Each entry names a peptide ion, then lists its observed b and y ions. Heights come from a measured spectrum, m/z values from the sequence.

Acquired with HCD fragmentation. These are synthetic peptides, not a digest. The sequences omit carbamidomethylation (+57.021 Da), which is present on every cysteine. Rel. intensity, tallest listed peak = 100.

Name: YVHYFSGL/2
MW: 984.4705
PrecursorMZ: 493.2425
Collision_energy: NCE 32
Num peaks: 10
132.102 72 y(1)
189.123 51 y(2)
263.139 1 b(2)
276.155 6 y(3)
400.198 100 b(3)
563.261 29 b(4)
710.330 11 b(5)
723.346 3 y(6)
797.362 6 b(6)
854.383 9 b(7)

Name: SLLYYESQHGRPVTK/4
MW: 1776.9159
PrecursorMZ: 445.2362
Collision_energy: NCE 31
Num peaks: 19
147.113 11 y(1)
201.123 35 b(2)
248.160 10 y(2)
314.207 2 b(3)
329.206 1 y(6)(2+)
337.189 2 y(9)(3+)
397.735 12 y(7)(2+)
434.558 5 y(11)(3+)
444.282 6 y(4)
488.913 3 y(12)(3+)
505.281 35 y(9)(2+)
569.802 39 y(10)(2+)
651.333 100 y(11)(2+)
657.404 22 y(6)
732.865 34 y(12)(2+)
794.463 18 y(7)
922.522 2 y(8)
1009.554 7 y(9)
1138.596 2 y(10)

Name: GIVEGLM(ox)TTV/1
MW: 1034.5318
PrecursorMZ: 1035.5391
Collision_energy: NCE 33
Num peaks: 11
171.113 84 b(2)
219.134 27 y(2)
270.181 67 b(3)
320.182 16 y(3)
399.224 56 b(4)
456.245 100 b(5)
467.217 52 y(4)
569.329 65 b(6)
716.365 21 b(7)
817.412 6 b(8)
865.434 6 y(8)

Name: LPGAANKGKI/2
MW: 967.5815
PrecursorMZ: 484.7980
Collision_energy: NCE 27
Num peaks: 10
211.144 5 b(2)
339.203 1 b(4)
379.730 2 y(8)(2+)
419.251 13 b(9)(2+)
428.256 100 y(9)(2+)
559.356 1 y(5)
630.393 4 y(6)
701.430 2 y(7)
758.452 19 y(8)
855.505 8 y(9)

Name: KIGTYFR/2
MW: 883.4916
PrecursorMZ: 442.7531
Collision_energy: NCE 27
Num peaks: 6
175.119 4 y(1)
242.186 4 b(2)
485.251 3 y(3)
586.298 4 y(4)
643.320 100 y(5)
756.404 57 y(6)

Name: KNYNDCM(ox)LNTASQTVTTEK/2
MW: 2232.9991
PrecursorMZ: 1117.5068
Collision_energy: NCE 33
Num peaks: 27
147.113 16 y(1)
243.145 6 b(2)
276.155 22 y(2)
377.203 43 y(3)
406.208 12 b(3)
478.251 100 y(4)
520.251 10 b(4)
577.319 28 y(5)
635.278 43 b(5)
635.763 4 b(10)(2+)
678.367 36 y(6)
714.798 4 b(12)(2+)
778.827 4 b(13)(2+)
795.309 4 b(6)
806.425 10 y(7)
829.351 6 b(14)(2+)
893.457 49 y(8)
942.344 5 b(7)
964.495 30 y(9)
1055.428 11 b(8)
1065.542 30 y(10)
1169.471 6 b(9)
1179.585 39 y(11)
1270.519 5 b(10)
1292.669 20 y(12)
1341.556 12 b(11)
1599.735 5 y(14)